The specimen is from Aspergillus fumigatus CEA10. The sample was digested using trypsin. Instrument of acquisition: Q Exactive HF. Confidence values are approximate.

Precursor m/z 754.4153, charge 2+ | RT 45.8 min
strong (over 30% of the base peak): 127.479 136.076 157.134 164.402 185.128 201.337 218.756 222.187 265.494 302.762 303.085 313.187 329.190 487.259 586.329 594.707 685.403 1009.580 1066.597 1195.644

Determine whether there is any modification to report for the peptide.
The answer is no.

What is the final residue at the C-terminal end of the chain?
R (arginine).

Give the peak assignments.
329.190 = y3 | 487.259 = y5 | 586.329 = y6 | 685.403 = y7 | 1009.580 = y10 | 1066.597 = y11 | 1195.644 = y12 | 185.128 = b2 | 313.187 = b3 | 157.134 = a2

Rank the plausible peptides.
ALQEGPQVVVGTPGR
Conf.: near certain
Alternatives: none